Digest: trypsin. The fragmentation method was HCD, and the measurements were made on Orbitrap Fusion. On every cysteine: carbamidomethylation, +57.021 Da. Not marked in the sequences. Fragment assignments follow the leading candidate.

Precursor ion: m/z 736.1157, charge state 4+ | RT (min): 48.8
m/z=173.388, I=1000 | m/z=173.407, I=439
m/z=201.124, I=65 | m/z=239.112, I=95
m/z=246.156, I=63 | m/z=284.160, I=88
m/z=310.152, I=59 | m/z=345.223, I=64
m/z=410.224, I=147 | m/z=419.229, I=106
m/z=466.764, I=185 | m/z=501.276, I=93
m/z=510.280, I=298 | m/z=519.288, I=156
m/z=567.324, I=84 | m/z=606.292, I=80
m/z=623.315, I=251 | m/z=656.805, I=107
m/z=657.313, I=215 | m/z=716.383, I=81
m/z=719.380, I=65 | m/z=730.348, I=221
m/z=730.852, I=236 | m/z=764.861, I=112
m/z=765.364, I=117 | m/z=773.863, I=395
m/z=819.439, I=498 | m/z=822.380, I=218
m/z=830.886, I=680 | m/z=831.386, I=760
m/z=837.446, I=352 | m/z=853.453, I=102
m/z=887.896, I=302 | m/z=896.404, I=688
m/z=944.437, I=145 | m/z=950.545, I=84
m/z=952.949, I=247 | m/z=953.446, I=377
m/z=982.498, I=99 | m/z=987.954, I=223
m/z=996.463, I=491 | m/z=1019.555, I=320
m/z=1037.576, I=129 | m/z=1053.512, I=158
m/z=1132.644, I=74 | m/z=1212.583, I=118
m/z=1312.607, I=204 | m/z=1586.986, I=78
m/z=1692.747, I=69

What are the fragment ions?
246.16 y(2), 345.22 y(3), 716.38 y(6), 853.45 y(7), 982.50 y(8), 606.29 y(10)^2, 1312.61 y(11), 656.81 y(11)^2, 730.35 y(12)^2, 773.86 y(13)^2, 830.89 y(14)^2, 896.40 y(15)^2, 952.95 y(16)^2, 996.46 y(17)^2, 239.11 b(2), 310.15 b(3), 623.32 b(6), 837.45 b(8), 419.23 b(8)^2, 950.55 b(9), 1037.58 b(10), 519.29 b(10)^2, 764.86 y(13)-18^2, 822.38 y(14)-17^2, 887.90 y(15)-17^2, 944.44 y(16)-17^2, 987.95 y(17)-17^2, 819.44 b(8)-18, 410.22 b(8)-18^2, 466.76 b(9)-18^2, 1019.56 b(10)-18, 510.28 b(10)-18^2, 1132.64 b(11)-18, 201.12 int(IS), 730.85 y(12)^2 13C, 765.36 y(13)-18^2 13C, 831.39 y(14)^2 13C, 953.45 y(16)^2 13C

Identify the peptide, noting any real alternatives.
* THAIEALTISLMNSFTNDEHELEVAR | confident, 99%

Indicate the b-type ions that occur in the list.
b2, b3, b6, b8, b9 and b10.

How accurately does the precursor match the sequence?
Since the calculated m/z is 736.1145, the error works out to +1.7 ppm.